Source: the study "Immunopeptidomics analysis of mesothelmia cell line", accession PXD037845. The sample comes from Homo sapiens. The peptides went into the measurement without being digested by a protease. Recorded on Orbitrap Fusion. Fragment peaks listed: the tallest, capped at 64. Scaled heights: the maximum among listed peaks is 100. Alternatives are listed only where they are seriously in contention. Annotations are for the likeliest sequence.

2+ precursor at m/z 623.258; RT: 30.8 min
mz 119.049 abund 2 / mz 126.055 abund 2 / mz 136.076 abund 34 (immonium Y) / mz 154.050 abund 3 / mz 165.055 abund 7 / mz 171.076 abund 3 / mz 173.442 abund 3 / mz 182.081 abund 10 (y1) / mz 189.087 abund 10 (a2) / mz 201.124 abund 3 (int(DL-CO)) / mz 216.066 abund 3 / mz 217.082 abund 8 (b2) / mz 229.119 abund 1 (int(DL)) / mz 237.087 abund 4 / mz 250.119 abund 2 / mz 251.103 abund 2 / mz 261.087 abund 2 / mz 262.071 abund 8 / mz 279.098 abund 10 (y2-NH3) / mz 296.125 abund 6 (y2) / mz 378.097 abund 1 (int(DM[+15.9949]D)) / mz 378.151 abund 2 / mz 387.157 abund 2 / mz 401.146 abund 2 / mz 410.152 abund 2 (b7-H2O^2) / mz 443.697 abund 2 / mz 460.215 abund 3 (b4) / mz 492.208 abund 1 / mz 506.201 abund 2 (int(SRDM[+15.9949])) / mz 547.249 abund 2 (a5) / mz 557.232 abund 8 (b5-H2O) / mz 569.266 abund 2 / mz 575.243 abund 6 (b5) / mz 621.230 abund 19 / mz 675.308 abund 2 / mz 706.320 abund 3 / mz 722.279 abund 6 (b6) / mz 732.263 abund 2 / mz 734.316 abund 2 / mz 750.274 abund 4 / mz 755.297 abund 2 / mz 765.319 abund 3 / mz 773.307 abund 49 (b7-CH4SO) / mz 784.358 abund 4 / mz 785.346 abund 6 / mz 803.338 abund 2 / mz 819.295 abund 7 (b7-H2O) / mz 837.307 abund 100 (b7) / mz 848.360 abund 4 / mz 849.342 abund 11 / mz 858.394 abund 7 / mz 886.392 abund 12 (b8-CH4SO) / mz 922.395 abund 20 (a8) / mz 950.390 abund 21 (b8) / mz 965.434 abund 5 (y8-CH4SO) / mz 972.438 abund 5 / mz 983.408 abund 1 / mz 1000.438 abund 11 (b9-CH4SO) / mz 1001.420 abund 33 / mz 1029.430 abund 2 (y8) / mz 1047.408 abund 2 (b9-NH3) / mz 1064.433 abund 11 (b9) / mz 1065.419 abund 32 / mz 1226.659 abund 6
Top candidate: SESRDM[+15.9949]DLNY
Confidence: firm, 99%
Elemental formula: C49H76N14O22S
Calculated mass: 1244.4979 Da
Measured neutral mass: 1244.501 Da
Residues the ladder does not order: S1-E2, S3-R4